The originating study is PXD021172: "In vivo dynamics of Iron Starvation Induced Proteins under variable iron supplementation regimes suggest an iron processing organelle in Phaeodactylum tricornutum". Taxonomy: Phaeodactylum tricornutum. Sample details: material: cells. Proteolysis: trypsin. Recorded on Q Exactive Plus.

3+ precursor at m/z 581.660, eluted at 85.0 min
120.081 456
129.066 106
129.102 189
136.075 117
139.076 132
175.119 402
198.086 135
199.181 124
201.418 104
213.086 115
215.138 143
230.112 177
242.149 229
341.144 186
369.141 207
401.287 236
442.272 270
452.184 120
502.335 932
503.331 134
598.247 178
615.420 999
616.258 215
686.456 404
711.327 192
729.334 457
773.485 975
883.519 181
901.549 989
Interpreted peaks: y1 = 175.12, y3 = 401.29, y4 = 502.34, y5 = 615.42, y6 = 686.46, y7 = 773.49, y8 = 901.55, b6 = 616.26, b7 = 729.33, y8-H2O++ = 442.27, b4-H2O = 369.14, b6-H2O = 598.25, b7-H2O = 711.33, a3 = 230.11, internal GA = 129.07, internal LT = 215.14, internal QL = 242.15
Possible peptides:
* EGAETQLIQSALTLLR (prob. 0.99)
PTMs: none
Formula: C75H131N21O26
Calculated mass: 1741.9574 Da
Share of listed intensity explained: 78%
Bonds covered: 9 of 15
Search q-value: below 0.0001
Organism: Phaeodactylum tricornutum
Residues whose order the peaks leave open: E1-Q6